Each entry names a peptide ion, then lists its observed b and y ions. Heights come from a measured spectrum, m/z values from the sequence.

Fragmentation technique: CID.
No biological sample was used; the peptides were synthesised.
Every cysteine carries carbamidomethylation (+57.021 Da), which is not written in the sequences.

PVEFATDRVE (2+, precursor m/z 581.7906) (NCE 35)
197.128 0.182 <b2>
247.129 0.039 <y2>
326.171 0.312 <b3>
403.230 0.130 <y3>
419.209 0.026 <y7++>
458.730 0.468 <b8++>
473.239 0.260 <b4>
483.730 0.026 <y8++>
508.264 0.714 <b9++>
518.257 0.195 <y4>
533.264 0.039 <y9++>
544.277 0.208 <b5>
619.305 0.455 <y5>
645.324 0.078 <b6>
690.342 0.468 <y6>
760.351 0.078 <b7>
837.410 0.636 <y7>
916.452 0.143 <b8>
966.453 1.000 <y8>
1015.521 0.104 <b9>
1065.521 0.078 <y9>

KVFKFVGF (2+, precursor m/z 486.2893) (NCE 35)
166.086 0.070 <y1>
223.108 0.180 <y2>
228.171 0.080 <b2>
252.171 0.010 <b4++>
322.176 0.040 <y3>
372.708 0.120 <y6++>
375.239 0.150 <b3>
403.750 0.040 <b7++>
422.242 0.100 <y7++>
469.245 0.200 <y4>
503.334 0.110 <b4>
597.340 0.130 <y5>
650.402 0.060 <b5>
744.408 1.000 <y6>
749.471 0.190 <b6>
806.492 0.090 <b7>
843.476 0.810 <y7>

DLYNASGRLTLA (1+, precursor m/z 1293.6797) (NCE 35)
577.262 0.020 <b5>
630.393 0.010 <y6>
717.425 0.020 <y7>
788.462 0.030 <y8>
877.416 0.080 <b8>
902.505 0.020 <y9>
990.500 0.010 <b9>
1065.569 0.030 <y10>
1091.548 0.030 <b10>
1178.653 1.000 <y11>
1204.632 0.090 <b11>

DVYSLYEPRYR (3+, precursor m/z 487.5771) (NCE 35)
175.119 0.010 <y1>
215.103 0.150 <b2>
296.172 0.020 <y4++>
360.693 0.030 <y5++>
378.166 0.030 <b3>
442.225 0.090 <y6++>
465.198 0.020 <b4>
498.767 0.060 <y7++>
542.283 0.170 <y8++>
578.282 0.020 <b5>
623.814 1.000 <y9++>

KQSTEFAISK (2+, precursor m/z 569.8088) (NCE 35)
234.145 0.333 <y2>
257.161 0.079 <b2>
344.193 0.032 <b3>
347.229 0.127 <y3>
418.266 0.095 <y4>
445.241 0.016 <b4>
496.756 0.413 <b9++>
505.761 0.095 <y9++>
565.334 0.032 <y5>
694.377 0.063 <y6>
721.352 0.048 <b6>
792.389 0.143 <b7>
795.425 0.159 <y7>
882.457 0.984 <y8>
905.473 0.428 <b8>
992.505 0.254 <b9>
1010.515 1.000 <y9>

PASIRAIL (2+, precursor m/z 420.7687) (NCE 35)
132.102 0.050 <y1>
169.097 0.250 <b2>
245.186 0.020 <y2>
256.129 0.050 <b3>
263.161 0.030 <b5++>
298.679 0.140 <b6++>
355.221 1.000 <b7++>
369.213 0.010 <b4>
472.324 0.080 <y4>
525.314 0.040 <b5>
585.408 0.090 <y5>
596.352 0.120 <b6>
672.440 0.930 <y6>
709.436 0.230 <b7>
743.477 0.300 <y7>

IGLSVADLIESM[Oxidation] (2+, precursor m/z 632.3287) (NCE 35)
253.085 0.296 <y2>
371.229 0.037 <b4>
382.128 0.574 <y3>
470.297 0.148 <b5>
495.212 0.685 <y4>
541.334 0.370 <b6>
608.296 0.444 <y5>
656.361 0.296 <b7>
723.323 0.259 <y6>
769.445 0.574 <b8>
794.360 0.241 <y7>
882.529 1.000 <b9>
893.428 0.093 <y8>
980.461 0.037 <y9>
1011.572 0.611 <b10>
1098.604 0.130 <b11>